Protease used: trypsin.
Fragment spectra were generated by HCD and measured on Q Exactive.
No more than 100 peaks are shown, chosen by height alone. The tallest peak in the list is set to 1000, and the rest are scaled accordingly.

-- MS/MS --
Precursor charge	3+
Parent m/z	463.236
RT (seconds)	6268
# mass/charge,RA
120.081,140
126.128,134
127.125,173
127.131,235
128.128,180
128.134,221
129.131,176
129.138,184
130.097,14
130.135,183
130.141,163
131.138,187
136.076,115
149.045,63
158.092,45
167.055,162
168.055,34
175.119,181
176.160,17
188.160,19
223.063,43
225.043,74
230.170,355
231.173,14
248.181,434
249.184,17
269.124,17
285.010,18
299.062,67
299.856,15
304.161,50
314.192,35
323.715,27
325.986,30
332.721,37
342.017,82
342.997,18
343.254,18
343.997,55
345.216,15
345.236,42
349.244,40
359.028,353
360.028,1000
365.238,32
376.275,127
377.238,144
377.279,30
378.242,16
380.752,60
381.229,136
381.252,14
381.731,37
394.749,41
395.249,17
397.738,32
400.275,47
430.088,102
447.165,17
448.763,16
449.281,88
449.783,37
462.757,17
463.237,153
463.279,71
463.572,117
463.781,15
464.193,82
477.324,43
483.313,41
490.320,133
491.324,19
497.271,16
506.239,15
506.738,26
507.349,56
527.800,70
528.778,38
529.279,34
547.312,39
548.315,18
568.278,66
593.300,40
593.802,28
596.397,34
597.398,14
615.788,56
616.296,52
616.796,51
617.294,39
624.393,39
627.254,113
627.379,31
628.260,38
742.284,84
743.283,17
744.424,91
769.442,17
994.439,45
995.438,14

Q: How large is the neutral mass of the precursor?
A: 1386.686 Da, which is the difference m/z − 1.00728 multiplied by 3.

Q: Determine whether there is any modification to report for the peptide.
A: Yes. Present: a TMT 6/10/11-plex tag on the N-terminus and carbamidomethylation on C6.

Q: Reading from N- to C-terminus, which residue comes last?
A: Arginine [R].

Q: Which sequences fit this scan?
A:
* [+229.1629]-FLRDYC[+57.0215]ER, probability 0.98

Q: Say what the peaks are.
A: 230.170 -> whole tag | 127.131 -> reporter | 128.134 -> reporter | 131.138 -> reporter | 129.138 -> reporter | 130.135 -> reporter | 175.119 -> y1 | 128.128 -> reporter | 129.131 -> reporter | 127.125 -> reporter | 130.141 -> reporter | 463.237 -> parent^3 | 377.238 -> b1 | 120.081 -> imm(F) | 381.229 -> b4^2 | 126.128 -> reporter | 490.320 -> b2 | 463.572 -> parent^3 isotope | 136.076 -> imm(Y) | 627.254 -> y4 | 744.424 -> b4-NH3 | 742.284 -> y5 | 304.161 -> y2 | 158.092 -> y1-NH3 | 994.439 -> y7-NH3 | 349.244 -> a1 | 628.260 -> y4 isotope | 381.731 -> b4^2 isotope | 323.715 -> b3^2 | 491.324 -> b2 isotope | 447.165 -> y3-NH3 | 743.283 -> y5 isotope | 378.242 -> b1 isotope | 506.239 -> y7^2 | 231.173 -> whole tag isotope | 995.438 -> y7-NH3 isotope

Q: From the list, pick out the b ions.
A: b1, b2, b3 and b4.

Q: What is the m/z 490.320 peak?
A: Ion: b2. m/z: 490.320. Corresponds to the first 2 residues (FL), charge 1+.